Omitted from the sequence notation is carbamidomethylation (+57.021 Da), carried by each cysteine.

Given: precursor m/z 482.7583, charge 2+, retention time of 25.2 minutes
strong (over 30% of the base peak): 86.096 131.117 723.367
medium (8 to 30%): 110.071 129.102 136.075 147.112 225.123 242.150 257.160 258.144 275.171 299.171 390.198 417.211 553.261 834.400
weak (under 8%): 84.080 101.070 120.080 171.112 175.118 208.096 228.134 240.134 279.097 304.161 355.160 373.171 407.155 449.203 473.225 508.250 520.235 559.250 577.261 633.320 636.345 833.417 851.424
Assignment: IQGIYDQK - confident, 99%
Elemental formula: C43H69N11O14
Theoretical neutral mass: 963.5025 Da
Precursor error: -0.5 ppm
Matched intensity: 79%
Measured neutral mass: 963.502 Da
Stretches of unproven order: none
Peak labels: {"84.080": "Imm-K-NH3", "86.096": "Imm-L/I", "101.070": "Imm-Q", "129.102": "y1-H2O", "136.075": "Imm-Y", "147.112": "y1", "171.112": "int. GI", "225.123": "b2-NH3", "242.150": "b2", "257.160": "y2-H2O", "258.144": "y2-NH3", "275.171": "y2", "279.097": "int. YD", "299.171": "b3", "373.171": "y3-NH3", "390.198": "y3", "407.155": "int. YDQ", "417.211": "y7-H2O(2+)", "449.203": "int. GIYD", "553.261": "y4", "723.367": "y6", "833.417": "y7-H2O", "834.400": "y7-NH3", "851.424": "y7"}

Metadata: The sample derives from Prevotella intermedia ATCC 25611 = DSM 20706. Experimental condition: strain: ATCC 25611; medium: brain-heart infusion and tryptic soy broth with hemin, vitamin K and cysteine; time: 24 h growth. Proteolysis: trypsin. Recorded on Orbitrap Fusion Lumos.